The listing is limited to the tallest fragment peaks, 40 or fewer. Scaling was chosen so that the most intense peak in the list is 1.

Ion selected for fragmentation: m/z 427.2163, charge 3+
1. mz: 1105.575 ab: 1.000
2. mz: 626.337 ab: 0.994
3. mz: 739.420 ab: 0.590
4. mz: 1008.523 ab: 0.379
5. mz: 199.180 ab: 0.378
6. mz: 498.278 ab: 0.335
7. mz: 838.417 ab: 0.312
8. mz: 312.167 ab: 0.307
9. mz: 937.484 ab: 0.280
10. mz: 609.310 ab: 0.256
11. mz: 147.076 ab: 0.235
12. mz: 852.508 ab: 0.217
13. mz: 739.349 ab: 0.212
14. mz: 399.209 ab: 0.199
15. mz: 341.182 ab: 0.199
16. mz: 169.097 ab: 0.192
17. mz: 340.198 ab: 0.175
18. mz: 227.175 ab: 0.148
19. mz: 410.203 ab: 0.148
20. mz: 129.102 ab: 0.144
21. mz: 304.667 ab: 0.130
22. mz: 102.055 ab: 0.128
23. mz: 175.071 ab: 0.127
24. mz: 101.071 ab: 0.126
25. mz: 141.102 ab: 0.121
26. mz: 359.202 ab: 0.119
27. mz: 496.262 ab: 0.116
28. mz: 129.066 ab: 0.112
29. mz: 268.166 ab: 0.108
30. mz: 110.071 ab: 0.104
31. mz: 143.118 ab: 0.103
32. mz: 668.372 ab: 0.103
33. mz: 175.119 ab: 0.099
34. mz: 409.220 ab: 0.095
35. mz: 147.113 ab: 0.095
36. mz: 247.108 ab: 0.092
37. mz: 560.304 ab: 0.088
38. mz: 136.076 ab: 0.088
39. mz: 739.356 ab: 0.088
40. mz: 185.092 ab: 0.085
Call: SSPAVVNEHSPR
How sure: very high, 99%
Other contenders: n/a
Molecular formula: C53H86N18O19
Mass error: -3.6 ppm
Intensity explained: 36%
Bond coverage: 8 of 11
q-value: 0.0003
Stretches of unproven order: N7-E8, S10-P11
Annotated peaks: 102.055 Imm-E, 110.071 Imm-H, 147.076 a_2+, 175.071 b_2+, 175.119 y_1+, 268.166 internal-PAV, 359.202 y_3+, 496.262 y_4+, 739.349 y_6+, 838.417 y_7+, 937.484 y_8+, 1008.523 y_9+, 1105.575 y_10+

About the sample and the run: The biological material was derived from Nicotiana benthamiana. The sample: material: leaf nuclear fractions and isolated Cajal bodies; extract: fluorescence-activated sorted nuclei and particles, crosslink reversed; method: label-free, Orbitrap Exploris 480, top20 HCD; pooled peak list. The enzyme used for digestion was trypsin. Multiply charged fragments may be listed at their singly charged m/z, since the data were charge-deconvoluted.